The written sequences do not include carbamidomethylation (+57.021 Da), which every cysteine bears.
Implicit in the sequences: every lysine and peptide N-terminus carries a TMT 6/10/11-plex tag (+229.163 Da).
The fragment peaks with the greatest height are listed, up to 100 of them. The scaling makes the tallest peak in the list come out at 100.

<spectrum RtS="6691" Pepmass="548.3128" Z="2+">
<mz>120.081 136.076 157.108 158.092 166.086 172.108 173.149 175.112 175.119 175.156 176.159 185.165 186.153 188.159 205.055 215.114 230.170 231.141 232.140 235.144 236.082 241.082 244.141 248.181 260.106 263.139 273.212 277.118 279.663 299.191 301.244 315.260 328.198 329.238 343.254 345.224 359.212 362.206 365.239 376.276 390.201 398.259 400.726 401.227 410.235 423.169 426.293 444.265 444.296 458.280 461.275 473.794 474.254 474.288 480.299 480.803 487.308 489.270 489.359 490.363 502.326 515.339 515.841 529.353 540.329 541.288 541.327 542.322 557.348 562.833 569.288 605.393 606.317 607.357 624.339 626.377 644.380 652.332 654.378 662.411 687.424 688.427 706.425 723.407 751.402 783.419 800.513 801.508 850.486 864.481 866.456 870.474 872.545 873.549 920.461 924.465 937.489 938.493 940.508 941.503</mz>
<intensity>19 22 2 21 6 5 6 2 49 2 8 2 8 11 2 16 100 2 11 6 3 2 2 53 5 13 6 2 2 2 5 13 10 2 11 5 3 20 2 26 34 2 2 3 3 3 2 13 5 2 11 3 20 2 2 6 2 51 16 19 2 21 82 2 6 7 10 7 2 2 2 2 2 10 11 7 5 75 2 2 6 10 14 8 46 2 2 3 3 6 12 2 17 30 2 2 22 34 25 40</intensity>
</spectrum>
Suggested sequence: CVYVIGR
Probability correct: 0.99
PTMs: only the fixed ones
Error: +0.1 ppm
Explained intensity: 43%
Cleavages seen: 6 of 6
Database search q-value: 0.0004
Protein's organism: Homo sapiens
Order taken from the database: none
Assigned peaks:
230.170,intact tag
652.332,b3
489.270,b2
175.119,y1
751.402,b4
390.201,b1
136.076,immonium Y
158.092,y1-NH3
362.206,a1
215.114,y2-NH3
706.425,y6
232.140,y2
624.339,a3
461.275,a2
607.357,y5
328.198,y3-NH3
723.407,a4
864.481,b5
345.224,y3
444.296,y4
157.108,y1-H2O

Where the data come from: The sample derives from Homo sapiens. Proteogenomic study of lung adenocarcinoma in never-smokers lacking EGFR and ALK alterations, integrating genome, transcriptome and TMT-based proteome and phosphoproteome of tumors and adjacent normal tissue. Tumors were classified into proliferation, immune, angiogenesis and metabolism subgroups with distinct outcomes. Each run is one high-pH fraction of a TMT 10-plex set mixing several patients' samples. Sample details: material: lung tissue; clinical group: never-smoker lung adenocarcinoma without EGFR or ALK alteration; extract: tryptic peptides, high-pH reversed-phase fraction, global proteome; fraction: 6. Digest: trypsin. Precursors were fragmented using HCD; instrument: Q Exactive.